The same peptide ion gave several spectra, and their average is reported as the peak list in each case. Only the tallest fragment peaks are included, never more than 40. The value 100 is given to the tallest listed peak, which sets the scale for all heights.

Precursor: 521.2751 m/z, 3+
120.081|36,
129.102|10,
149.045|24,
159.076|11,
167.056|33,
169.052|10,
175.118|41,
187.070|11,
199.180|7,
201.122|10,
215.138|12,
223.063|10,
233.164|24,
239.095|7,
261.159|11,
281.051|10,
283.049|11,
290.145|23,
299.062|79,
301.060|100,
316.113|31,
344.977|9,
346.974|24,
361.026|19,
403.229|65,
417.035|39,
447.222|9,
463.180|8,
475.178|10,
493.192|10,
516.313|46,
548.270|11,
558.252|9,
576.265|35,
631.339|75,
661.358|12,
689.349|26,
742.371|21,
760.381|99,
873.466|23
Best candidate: FLN(deam)AEIIEDILDR
Assignment confidence: high, 99%
Elemental formula: C70H112N16O24; Bonds covered: 10 of 12; Source protein: Aspartate--tRNA ligase (aspS, P21889); Taxon: Escherichia coli; Stretches of unproven order: F1-L2, N3-A4
Explained peaks: 175.118 = y1, 290.145 = y2, 403.229 = y3, 516.313 = y4, 631.339 = y5, 760.381 = y6, 873.466 = y7, 261.159 = b2, 447.222 = b4, 576.265 = b5, 689.349 = b6, 742.371 = y6-H2O, 558.252 = b5-H2O, 233.164 = a2, 548.270 = a5, 661.358 = a6, 159.076 = internal-N(deam)A-CO, 187.070 = internal-N(deam)A, 316.113 = internal-N(deam)AE, 120.081 = imm F

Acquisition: The origin of the sample is Escherichia coli. Note that fragmentation was by HCD.